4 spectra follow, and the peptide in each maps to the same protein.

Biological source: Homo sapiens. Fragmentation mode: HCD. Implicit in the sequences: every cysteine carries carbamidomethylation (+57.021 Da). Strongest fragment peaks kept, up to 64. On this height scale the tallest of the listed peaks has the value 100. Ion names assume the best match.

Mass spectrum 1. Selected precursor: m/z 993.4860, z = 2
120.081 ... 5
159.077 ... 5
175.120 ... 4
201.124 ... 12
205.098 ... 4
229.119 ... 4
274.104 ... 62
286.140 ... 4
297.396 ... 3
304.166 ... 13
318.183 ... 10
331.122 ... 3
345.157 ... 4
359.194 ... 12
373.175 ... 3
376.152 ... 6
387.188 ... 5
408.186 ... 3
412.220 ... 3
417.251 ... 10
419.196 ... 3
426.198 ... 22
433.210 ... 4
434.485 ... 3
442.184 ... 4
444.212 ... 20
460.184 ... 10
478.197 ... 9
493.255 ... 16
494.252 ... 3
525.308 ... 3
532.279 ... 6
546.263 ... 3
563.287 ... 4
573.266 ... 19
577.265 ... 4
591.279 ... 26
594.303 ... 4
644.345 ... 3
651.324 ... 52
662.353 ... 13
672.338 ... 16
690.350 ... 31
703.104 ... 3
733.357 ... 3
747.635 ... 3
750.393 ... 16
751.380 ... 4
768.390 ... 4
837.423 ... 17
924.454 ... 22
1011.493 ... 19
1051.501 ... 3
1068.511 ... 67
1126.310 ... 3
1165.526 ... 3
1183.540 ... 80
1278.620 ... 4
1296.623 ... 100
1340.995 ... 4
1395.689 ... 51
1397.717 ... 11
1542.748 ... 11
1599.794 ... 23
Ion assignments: 175.120 [y1], 493.255 [y4], 594.303 [y5], 651.324 [y6], 750.393 [y7], 837.423 [y8], 924.454 [y9], 1011.493 [y10], 1068.511 [y11], 1183.540 [y12], 1296.623 [y13], 1395.689 [y14], 1542.748 [y15], 1599.794 [y16], 159.077 [b2], 274.104 [b3], 387.188 [b4], 444.212 [b5], 591.279 [b6], 690.350 [b7], 1165.526 [y12-H2O], 1278.620 [y13-H2O], 426.198 [b5-H2O], 573.266 [b6-H2O], 672.338 [b7-H2O], 359.194 [a4], 563.287 [a6], 662.353 [a7], 201.124 [internal-DI-CO], 205.098 [internal-GF], 229.119 [internal-DI], 286.140 [internal-DIG], 304.166 [internal-GFV], 318.183 [internal-IGF], 373.175 [internal-IDGS], 417.251 [internal-IGFV], 433.210 [internal-DIGF], 120.081 [imm F]
Leading candidate: SADIGFVIDGSSSVGTGNFR
Confidence: almost certain

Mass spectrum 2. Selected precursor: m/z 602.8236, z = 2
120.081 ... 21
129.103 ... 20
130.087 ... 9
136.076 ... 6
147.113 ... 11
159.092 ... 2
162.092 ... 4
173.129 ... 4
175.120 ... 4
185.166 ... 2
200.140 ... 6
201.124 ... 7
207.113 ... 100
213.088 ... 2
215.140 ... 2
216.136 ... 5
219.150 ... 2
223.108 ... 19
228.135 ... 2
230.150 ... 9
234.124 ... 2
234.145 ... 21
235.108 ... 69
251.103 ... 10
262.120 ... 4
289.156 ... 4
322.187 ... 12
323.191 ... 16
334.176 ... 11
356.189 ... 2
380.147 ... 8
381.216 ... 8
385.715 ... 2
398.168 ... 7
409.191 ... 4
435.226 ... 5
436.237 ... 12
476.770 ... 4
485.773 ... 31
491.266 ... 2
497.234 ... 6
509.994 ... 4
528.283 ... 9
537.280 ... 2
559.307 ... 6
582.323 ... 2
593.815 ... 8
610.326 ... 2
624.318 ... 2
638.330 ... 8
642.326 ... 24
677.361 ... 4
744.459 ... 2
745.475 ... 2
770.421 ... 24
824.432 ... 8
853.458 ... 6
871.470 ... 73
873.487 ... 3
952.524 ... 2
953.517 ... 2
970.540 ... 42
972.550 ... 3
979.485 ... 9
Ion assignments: 147.113 [y1], 234.145 [y2], 381.216 [y3], 528.283 [y4], 642.326 [y5], 770.421 [y6], 385.715 [y6^2], 871.470 [y7], 436.237 [y7^2], 970.540 [y8], 485.773 [y8^2], 559.307 [y9^2], 235.108 [b2], 334.176 [b3], 435.226 [b4], 677.361 [b6], 824.432 [b7], 129.103 [y1-H2O], 130.087 [y1-NH3], 216.136 [y2-H2O], 624.318 [y5-H2O], 853.458 [y7-H2O], 952.524 [y8-H2O], 953.517 [y8-NH3], 476.770 [y8-H2O^2], 207.113 [a2], 593.815 [p-H2O^2], 173.129 [internal-VT-CO], 201.124 [internal-VT], 230.150 [internal-TK], 234.124 [internal-NF-CO], 262.120 [internal-NF], 409.191 [internal-NFF], 491.266 [internal-TKNF], 537.280 [internal-KNFF], 120.081 [imm F]
Leading candidate: SFVTKNFFSK
Confidence: almost certain

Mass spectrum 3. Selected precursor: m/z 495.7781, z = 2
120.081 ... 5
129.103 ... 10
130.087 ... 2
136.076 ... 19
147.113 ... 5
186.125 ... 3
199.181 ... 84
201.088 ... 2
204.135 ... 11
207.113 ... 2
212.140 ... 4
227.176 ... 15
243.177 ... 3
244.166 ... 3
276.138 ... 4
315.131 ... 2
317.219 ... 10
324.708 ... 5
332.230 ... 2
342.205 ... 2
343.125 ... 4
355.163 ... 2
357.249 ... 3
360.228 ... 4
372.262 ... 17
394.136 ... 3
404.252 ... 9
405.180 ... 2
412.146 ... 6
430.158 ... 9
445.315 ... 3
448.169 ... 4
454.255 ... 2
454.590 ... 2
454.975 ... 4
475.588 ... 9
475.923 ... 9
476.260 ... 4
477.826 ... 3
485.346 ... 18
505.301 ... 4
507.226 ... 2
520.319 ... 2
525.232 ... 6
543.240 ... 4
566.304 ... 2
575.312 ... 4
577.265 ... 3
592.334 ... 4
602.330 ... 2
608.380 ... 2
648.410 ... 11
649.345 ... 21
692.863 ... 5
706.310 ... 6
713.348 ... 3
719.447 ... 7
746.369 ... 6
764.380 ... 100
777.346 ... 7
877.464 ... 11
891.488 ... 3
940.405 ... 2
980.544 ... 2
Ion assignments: 147.113 [y1], 204.135 [y2], 317.219 [y3], 404.252 [y4], 505.301 [y5], 592.334 [y6], 764.380 [y8], 877.464 [y9], 227.176 [b2], 342.205 [b3], 129.103 [y1-H2O], 130.087 [y1-NH3], 186.125 [y2-H2O], 746.369 [y8-H2O], 199.181 [a2]
Leading candidate: LIDGSTSIGK
Confidence: almost certain

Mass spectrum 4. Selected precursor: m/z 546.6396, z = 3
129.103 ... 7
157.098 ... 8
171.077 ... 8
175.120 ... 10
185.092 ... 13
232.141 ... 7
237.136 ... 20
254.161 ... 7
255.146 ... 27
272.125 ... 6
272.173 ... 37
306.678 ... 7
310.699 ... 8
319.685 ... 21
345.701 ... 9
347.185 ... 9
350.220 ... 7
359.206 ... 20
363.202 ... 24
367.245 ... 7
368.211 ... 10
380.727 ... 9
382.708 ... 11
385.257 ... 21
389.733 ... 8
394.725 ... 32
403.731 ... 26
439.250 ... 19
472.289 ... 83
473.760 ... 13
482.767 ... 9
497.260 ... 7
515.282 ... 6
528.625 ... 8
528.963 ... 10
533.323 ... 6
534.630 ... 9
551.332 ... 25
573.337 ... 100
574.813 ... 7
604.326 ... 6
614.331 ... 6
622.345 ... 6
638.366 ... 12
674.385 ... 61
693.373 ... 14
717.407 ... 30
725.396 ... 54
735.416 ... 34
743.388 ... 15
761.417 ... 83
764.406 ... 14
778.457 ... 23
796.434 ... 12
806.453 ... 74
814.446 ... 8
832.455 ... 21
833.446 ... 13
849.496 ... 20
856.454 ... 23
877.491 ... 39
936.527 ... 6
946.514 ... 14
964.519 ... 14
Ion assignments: 175.120 [y1], 272.173 [y2], 385.257 [y3], 472.289 [y4], 573.337 [y5], 674.385 [y6], 761.417 [y7], 832.455 [y8], 367.245 [b3], 551.332 [b5], 735.416 [b7], 368.211 [b7^2], 806.453 [b8], 403.731 [b8^2], 877.491 [b9], 439.250 [b9^2], 964.519 [b10], 482.767 [b10^2], 254.161 [y2-H2O], 255.146 [y2-NH3], 814.446 [y8-H2O], 350.220 [b3-NH3], 533.323 [b5-H2O], 717.407 [b7-H2O], 359.206 [b7-H2O^2], 394.725 [b8-H2O^2], 946.514 [b10-H2O], 473.760 [b10-H2O^2], 574.813 [b12-H2O^2], 778.457 [a8], 849.496 [a9], 936.527 [a10], 157.098 [internal-PS-CO], 185.092 [internal-PS], 272.125 [internal-SPS]
Leading candidate: LPRPSPSAASTTSIPR
Confidence: almost certain

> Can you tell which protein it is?
Vitrin (VIT, Q6UXI7).

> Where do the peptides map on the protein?
LPRPSPSAASTTSIPR (200-215), LIDGSTSIGK (297-306), SFVTKNFFSK (377-386), SADIGFVIDGSSSVGTGNFR (493-512).

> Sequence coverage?
8%, that is 56 of 678 residues.